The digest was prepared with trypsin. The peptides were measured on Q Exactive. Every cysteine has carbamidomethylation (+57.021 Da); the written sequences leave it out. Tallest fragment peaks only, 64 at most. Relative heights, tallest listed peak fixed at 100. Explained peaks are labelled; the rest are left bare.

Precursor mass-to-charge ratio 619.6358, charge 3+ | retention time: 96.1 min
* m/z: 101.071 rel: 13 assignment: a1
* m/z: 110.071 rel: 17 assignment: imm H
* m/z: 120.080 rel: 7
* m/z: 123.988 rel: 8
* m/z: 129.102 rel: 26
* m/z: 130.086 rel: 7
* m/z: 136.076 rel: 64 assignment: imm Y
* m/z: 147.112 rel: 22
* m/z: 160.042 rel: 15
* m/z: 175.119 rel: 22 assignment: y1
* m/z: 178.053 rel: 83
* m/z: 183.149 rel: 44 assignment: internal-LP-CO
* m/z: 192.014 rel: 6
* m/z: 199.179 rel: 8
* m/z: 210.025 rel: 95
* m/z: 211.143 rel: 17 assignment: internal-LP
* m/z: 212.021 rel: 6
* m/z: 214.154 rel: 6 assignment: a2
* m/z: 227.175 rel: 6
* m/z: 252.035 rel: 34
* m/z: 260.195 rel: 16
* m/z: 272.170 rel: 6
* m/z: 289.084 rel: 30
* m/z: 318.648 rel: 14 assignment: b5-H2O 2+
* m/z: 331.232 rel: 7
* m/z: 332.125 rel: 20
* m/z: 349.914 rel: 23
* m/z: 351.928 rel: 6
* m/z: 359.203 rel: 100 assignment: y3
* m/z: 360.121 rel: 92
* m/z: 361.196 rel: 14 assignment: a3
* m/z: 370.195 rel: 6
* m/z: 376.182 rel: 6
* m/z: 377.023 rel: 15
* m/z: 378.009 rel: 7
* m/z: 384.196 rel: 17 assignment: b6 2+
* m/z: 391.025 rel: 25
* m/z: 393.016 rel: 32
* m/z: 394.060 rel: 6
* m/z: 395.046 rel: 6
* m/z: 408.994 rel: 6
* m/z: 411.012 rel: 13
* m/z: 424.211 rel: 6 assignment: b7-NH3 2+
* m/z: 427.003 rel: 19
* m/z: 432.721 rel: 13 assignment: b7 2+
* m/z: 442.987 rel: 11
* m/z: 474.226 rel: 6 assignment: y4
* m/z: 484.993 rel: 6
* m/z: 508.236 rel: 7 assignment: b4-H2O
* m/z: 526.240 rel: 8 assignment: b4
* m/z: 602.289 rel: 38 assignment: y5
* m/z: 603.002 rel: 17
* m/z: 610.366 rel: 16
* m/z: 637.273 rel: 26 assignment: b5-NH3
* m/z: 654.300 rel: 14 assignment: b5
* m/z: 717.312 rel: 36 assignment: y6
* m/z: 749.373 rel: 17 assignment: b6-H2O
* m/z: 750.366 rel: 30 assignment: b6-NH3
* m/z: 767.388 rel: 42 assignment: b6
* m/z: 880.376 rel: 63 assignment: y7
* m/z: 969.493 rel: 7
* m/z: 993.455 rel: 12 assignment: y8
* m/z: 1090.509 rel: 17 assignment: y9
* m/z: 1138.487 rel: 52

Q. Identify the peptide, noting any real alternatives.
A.
1. QLM(+15.99)HQLPIYDQDPSR - 0.99

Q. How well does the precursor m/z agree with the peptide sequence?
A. theoretical_mz=619.6368; error=-1.7 ppm.

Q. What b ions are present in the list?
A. b4, b5, b6 and b7.

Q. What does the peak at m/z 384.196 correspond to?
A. The m/z 384.196 peak is b6 2+, meaning the first 6 residues (QLMHQL), charge 2+.

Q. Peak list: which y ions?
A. y1, y3, y4, y5, y6, y7, y8 and y9.